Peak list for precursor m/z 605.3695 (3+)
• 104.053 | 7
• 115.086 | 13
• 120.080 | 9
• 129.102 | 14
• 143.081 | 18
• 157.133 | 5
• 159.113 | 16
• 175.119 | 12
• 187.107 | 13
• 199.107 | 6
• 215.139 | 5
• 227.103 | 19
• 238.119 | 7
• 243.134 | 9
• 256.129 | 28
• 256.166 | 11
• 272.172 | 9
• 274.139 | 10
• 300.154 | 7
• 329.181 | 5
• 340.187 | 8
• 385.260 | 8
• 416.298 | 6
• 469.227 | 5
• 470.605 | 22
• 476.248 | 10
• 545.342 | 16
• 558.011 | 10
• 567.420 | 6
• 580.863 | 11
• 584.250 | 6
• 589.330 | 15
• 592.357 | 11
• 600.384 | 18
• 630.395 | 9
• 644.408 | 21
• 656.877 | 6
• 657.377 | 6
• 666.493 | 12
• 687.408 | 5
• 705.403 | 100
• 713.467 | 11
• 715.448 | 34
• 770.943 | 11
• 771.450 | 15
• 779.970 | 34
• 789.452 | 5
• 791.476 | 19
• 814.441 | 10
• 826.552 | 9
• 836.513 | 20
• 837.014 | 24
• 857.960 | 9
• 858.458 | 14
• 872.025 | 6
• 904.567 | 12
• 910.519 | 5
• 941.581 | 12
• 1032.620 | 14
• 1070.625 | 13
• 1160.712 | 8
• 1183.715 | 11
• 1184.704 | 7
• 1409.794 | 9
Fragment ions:
y1: 175.119
y3: 416.298
y4: 545.342
y5: 644.408
y6: 791.476
y7: 904.567
y8: 1032.620
y9: 1160.712
y9++: 580.863
y10++: 630.395
y12++: 715.448
y13++: 779.970
y14++: 836.513
y14+++: 558.011
y15++: 872.025
b2: 143.081
b3: 256.166
y13-NH3++: 771.450
a2: 115.086
int. LEG: 300.154
immonium F: 120.080
y14++ iso1: 837.014
Best hit: AALEGLVKQLFVELKR [confident, 99%]
Molecular formula: C84H144N22O22
Mass error: +2.3 ppm
Intensity explained: 39%
Bond coverage: 13 of 15
Source protein: Tetratricopeptide TPR_2 repeat protein (Amuc_0544, B2UP12)
Taxon: Akkermansia muciniphila
Neutral mass: 1813.087 Da
Probably co-isolated: VSSMPELEDLLSKLPR [z=3] - b2 187.107, y2 272.172, b3 274.139, y5 600.384, y6 713.467, y7 826.552, y8 941.581, y9 1070.625, y12 1409.794

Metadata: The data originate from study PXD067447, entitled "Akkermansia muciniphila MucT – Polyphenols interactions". Source species: Akkermansia muciniphila ATCC BAA-835. Sample details: strain: MucT (ATCC BAA-835); material: cells; medium: basal medium; treatment: vehicle control; time: 21 h. Digested with trypsin. Spectra from Orbitrap Exploris 480, fragmentation method HCD.